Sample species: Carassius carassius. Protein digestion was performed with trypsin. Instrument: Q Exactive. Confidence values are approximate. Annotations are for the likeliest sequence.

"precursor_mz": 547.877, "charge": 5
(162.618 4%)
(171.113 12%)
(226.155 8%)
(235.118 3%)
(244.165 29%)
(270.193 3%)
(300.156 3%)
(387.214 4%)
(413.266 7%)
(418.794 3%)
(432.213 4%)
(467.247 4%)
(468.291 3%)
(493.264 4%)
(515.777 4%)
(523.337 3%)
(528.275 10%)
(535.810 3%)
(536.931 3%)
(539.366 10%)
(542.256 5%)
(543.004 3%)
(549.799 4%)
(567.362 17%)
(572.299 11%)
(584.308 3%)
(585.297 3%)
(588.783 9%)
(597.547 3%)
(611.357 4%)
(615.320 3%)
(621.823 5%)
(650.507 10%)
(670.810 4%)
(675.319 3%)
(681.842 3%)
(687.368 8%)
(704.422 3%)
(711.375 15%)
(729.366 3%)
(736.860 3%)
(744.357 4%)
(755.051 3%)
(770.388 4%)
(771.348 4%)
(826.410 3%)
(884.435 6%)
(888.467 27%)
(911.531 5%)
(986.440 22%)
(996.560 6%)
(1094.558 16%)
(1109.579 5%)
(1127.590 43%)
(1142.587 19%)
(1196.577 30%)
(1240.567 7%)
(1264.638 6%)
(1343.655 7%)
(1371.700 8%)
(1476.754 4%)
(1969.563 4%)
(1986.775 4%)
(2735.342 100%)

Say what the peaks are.
mz,ion
244.165,y2
467.247,y8²⁺
515.777,y9²⁺
1127.590,y10
1264.638,y11
770.388,y13²⁺
270.193,b2
468.291,b4
567.362,b5
704.422,b6
986.440,b8
542.256,b9²⁺
1196.577,b10
1343.655,b11
536.931,b13³⁺
226.155,y2-H2O
1109.579,y10-H2O
888.467,b8-H3PO4
493.264,b9-H3PO4²⁺
549.799,b10-H3PO4²⁺
687.368,b12-H3PO4²⁺
539.366,a5
528.275,prec-H3PO4⁵⁺
2735.342,prec
235.118,HP internal

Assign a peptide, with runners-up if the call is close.
#1 RIPTVHS[Phospho]DPLFQHPPHSSQHLPK 99%

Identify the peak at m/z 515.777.
Peak at m/z 515.777, assigned y9²⁺: the last 9 residues (PHSSQHLPK), charge 2+.

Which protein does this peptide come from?
USP6 N-terminal-like protein (LOC113106237, A0A6P6PQ93, Carassius auratus), residues 609 to 631.

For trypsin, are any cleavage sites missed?
1 skipped, after R1.